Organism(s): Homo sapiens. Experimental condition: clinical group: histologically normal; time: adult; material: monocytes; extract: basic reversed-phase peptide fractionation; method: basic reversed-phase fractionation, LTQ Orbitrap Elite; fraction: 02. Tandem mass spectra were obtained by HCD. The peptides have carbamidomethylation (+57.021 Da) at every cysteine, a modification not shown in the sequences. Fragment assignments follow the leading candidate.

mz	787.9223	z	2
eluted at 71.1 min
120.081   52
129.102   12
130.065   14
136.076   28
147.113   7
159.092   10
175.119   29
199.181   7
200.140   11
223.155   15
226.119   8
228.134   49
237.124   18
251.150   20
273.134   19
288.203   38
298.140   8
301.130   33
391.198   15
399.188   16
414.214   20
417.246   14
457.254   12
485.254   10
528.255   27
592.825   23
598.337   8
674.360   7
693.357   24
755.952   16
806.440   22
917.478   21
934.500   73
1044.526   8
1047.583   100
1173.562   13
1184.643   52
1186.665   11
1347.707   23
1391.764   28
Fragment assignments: Imm-F = 120.081 | Imm-Y = 136.076 | y1 = 175.119 | a2 = 200.140 | int HL-CO = 223.155 | b2 = 228.134 | int HL = 251.150 | int YH-CO = 273.134 | y2 = 288.203 | int YH = 301.130 | b3 = 391.198 | int IYH = 414.214 | y3 = 417.246 | b4 = 528.255 | y9 2+ = 592.825 | y10 2+ = 674.360 | y5 = 693.357 | y6 = 806.440 | y7-NH3 = 917.478 | y7 = 934.500 | y8 = 1047.583 | y9 = 1184.643 | y10 = 1347.707
Interpretation: (carb)-AIYHLQLFEELR
Match confidence: 99%
Modified residues: carbamylation on the N-terminus | Mass error: +3.0 ppm | Cleavages seen: 9 of 11 | Source protein: Pyruvate kinase PKM (PKM, P14618) | Location: 388-399 | Species: Homo sapiens | Measured neutral mass: 1573.830 Da | Residues the ladder does not order: A1-I2, F8-E9